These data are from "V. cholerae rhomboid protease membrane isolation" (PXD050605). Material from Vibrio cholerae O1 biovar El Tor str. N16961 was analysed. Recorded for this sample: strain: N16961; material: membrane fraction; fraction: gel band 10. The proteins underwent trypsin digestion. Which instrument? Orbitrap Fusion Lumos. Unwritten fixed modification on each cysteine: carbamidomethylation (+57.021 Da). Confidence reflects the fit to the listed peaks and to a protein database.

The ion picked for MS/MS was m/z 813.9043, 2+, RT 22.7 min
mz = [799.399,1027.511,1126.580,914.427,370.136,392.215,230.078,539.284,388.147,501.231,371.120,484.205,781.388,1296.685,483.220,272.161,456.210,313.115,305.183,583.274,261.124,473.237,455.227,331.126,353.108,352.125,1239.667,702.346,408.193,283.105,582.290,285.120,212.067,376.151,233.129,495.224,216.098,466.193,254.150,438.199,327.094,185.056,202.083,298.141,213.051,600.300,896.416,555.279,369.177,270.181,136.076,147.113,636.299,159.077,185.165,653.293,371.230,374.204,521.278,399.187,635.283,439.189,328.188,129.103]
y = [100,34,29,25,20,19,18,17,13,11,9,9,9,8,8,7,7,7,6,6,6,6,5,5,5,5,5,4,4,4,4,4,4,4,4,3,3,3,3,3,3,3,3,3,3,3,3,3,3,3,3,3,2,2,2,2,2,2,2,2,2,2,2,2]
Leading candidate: DNTGLVLDPYFSGTK
Match probability: 99%
Alternative assignments: nothing close
Modified residues: none; Precursor mass error: +0.2 ppm; Cleavages seen: 12 of 14; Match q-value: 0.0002; Protein match: Glycerol kinase (glpK, Q9KLJ9); Location: 127-141; Taxon: Vibrio cholerae; Observed mass: 1625.794 Da; Stretches of unproven order: D1-N2, G13-T14
Assigned peaks: 129.103 y1-H2O, 136.076 immonium Y, 147.113 y1, 159.077 TG internal, 202.083 a2, 212.067 b2-H2O, 213.051 b2-NH3, 216.098 NT internal, 230.078 b2, 233.129 PY-CO internal, 254.150 TGL-H2O internal, 261.124 PY internal, 270.181 GLV internal, 272.161 TGL internal, 305.183 y3, 313.115 b3-H2O, 328.188 VLD internal, 331.126 b3, 370.136 b4-H2O, 371.120 b4-NH3, 371.230 TGLV internal, 374.204 y4-H2O, 376.151 DPY internal, 388.147 b4, 392.215 y4, 408.193 PYF internal, 473.237 a5, 483.220 b5-H2O, 484.205 b5-NH3, 495.224 PYFS internal, 501.231 b5, 521.278 y5-H2O, 539.284 y5, 555.279 y10-NH3 2+, 582.290 b6-H2O, 583.274 b6-NH3, 600.300 b6, 653.293 PYFSGT internal, 702.346 y6, 781.388 y7-H2O, 799.399 y7, 896.416 y8-H2O, 914.427 y8, 1027.511 y9, 1126.580 y10, 1239.667 y11, 1296.685 y12